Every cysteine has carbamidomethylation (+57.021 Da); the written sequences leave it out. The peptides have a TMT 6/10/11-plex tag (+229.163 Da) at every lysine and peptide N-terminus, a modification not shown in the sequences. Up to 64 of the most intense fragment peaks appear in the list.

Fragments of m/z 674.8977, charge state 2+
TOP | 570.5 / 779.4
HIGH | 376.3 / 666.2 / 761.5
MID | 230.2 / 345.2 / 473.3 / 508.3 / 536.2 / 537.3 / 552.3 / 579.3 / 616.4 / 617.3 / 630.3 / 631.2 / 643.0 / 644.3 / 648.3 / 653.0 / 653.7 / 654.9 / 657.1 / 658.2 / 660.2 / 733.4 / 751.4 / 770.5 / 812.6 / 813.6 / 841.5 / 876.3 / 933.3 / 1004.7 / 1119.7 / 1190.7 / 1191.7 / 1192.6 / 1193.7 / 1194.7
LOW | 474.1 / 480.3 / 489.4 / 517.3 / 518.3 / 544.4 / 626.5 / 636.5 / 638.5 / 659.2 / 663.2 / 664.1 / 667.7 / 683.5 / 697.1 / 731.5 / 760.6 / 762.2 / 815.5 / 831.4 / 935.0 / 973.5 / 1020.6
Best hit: DYASLPPK (0.99)
PTMs: only the fixed ones
Molecular formula: C57[13C]8H103N11[15N]2O17
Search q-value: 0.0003
From protein: Dynamin-binding protein (DNMBP, Q6XZF7)
Location: 455-462
Measured neutral mass: 1347.781 Da
Order taken from the database: none
Peak labels:
y1 +K 376.3
y2 +P 473.3
y3 +P 570.5
y4 +L 683.5
y5 +S 770.5
y6 +A 841.5
y7 +Y 1004.7
b1 +D 345.2
b2 +Y 508.3
b3 +A 579.3
b5 +SL 779.4
b7 +PP 973.5
y3-H2O 552.3
b4-H2O 648.3
b5-H2O 761.5
a2 480.3
a5 751.4
parent-H2O++ 666.2

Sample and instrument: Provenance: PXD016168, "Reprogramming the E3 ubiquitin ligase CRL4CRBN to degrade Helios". Species: Homo sapiens. Sample details: run type: fraction series; strain: Jurkat; material: cells; health: T-cell acute lymphoblastic leukemia cell line; time: 4 hours; tmt channels: vehicle (DMSO) x3, ALV1 1 µM, ALV2 1 µM; fraction: 22. Proteolytic enzyme: trypsin. The instrument was Orbitrap Fusion Lumos, and the fragmentation method was CID. Low-resolution MS/MS; allow 0.5 m/z on fragment masses.